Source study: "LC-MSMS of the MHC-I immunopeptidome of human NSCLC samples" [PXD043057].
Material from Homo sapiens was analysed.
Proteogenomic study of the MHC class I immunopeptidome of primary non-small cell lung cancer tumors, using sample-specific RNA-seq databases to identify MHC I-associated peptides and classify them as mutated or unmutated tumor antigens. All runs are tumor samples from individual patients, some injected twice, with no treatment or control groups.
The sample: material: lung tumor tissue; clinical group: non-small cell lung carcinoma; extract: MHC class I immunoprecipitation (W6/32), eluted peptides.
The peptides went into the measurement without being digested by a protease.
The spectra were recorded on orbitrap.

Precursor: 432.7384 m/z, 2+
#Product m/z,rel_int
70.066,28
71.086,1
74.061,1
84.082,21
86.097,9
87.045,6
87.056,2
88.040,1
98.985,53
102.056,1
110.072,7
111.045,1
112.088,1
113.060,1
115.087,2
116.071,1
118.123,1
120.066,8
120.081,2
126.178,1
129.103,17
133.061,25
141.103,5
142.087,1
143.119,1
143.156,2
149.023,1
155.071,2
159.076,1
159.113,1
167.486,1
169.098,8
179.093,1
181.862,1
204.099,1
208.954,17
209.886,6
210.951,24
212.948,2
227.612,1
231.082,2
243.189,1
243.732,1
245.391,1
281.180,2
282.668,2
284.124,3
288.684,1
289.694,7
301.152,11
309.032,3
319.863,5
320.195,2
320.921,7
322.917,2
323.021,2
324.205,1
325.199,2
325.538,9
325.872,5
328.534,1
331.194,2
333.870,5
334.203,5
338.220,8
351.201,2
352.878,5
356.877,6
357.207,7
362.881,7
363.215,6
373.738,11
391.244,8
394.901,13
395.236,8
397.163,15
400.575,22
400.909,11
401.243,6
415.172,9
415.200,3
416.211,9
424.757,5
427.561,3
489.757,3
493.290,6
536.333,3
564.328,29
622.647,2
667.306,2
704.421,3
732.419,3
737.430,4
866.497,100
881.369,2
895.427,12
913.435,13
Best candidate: APRPAAPAN
How sure: near certain, 99%
Mods: none
Molecular formula: C37H61N13O11
Error: +1.0 ppm
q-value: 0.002
Species: Homo sapiens
Neutral mass: 863.462 Da
Ions assigned:
70.066 → P immonium
87.056 → N immonium
112.088 → R-NH3 immonium
133.061 → y1
141.103 → a2
169.098 → b2
204.099 → y2
282.668 → b6^2
284.124 → y3-NH3
301.152 → y3
325.199 → b3
331.194 → b7^2
493.290 → b5
536.333 → a6
564.328 → b6
704.421 → a8
732.419 → b8